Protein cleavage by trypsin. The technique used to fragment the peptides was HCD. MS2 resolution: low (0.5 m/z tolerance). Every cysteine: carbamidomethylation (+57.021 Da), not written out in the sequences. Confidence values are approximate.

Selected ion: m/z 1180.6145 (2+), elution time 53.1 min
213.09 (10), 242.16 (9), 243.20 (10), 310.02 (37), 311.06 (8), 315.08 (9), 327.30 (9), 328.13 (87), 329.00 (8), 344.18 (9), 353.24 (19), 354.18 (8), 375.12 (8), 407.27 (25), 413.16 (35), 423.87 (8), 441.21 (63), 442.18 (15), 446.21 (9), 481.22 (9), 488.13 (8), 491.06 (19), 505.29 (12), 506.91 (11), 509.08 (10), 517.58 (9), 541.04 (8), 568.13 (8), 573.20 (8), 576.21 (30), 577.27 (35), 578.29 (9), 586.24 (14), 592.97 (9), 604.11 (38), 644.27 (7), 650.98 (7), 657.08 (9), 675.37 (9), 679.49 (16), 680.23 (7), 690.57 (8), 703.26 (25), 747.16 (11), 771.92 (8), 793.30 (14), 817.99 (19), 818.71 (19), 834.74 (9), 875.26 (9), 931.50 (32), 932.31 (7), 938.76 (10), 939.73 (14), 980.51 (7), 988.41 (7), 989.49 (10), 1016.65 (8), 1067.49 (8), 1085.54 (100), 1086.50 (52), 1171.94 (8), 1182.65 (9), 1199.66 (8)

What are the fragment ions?
242.16: y2-H2O, 310.02: b3-H2O, 328.13: b3, 407.27: y3, 413.16: a4, 441.21: b4, 442.18: b4 M+1, 576.21: a5, 577.27: y5, 578.29: y5 M+1, 586.24: b5-H2O, 604.11: b5, 675.37: a6, 690.57: y6, 703.26: b6, 747.16: y7, 771.92: y17^2, 875.26: b8, 931.50: y9, 932.31: y9 M+1, 988.41: y10, 1067.49: y11-H2O, 1085.54: y11, 1086.50: y11 M+1, 1182.65: y12-NH3, 1199.66: y12

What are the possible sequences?
1) PTEIYVDGASAGNPGPSGIGIFIK (prob. 0.99)

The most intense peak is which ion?
The peak at m/z 1085.54 is y11: the last 11 residues (PGPSGIGIFIK), charge 1+.

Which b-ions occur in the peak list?
b3, b4, b5, b6 and b8.